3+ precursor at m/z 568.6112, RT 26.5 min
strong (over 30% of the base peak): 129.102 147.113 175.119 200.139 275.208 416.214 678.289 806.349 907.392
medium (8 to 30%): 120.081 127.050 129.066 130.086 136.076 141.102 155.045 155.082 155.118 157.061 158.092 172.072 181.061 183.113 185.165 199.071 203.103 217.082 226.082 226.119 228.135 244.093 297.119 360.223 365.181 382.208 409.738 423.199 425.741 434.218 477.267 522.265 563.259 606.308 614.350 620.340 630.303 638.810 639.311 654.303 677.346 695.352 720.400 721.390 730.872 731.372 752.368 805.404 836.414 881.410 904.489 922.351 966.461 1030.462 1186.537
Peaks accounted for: y1 +K (147.113); y2 +K (275.208); y4 +SD (477.267); y5 +E (606.308); y6 +A (677.346); y7 +Q (805.404); y11²⁺ (638.810); y12²⁺ +L (695.352); y13²⁺ +A (730.872); b2 +EN (244.093); y1-H2O (129.102); y1-NH3 (130.086); y11-NH3²⁺ (630.303); b2-H2O (226.082); b3-H2O (297.119); b7-H2O (752.368); b8-H2O (881.410); y11²⁺+i (639.311); y13²⁺+i (731.372)
Possible identities:
* ENALDRAEQAESDKK (0.70)
* ENAIDRAEQAESDKK (0.30)
Leucine and isoleucine cannot be told apart here.
Measured neutral mass: 1702.812 Da
Apparently also in the isolation window: GNEDTPYNVK, 2+, precursor 568.76. Ions: b2 (172.072); y3 (360.223); y5 (620.340); y6 (721.390); y7 (836.414)

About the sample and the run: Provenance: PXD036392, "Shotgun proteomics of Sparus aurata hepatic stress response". The origin of the sample is Sparus aurata. Sample details: material: liver; trial: overcrowding; time: 54 days. Protease: trypsin. The peptides were measured on Q Exactive.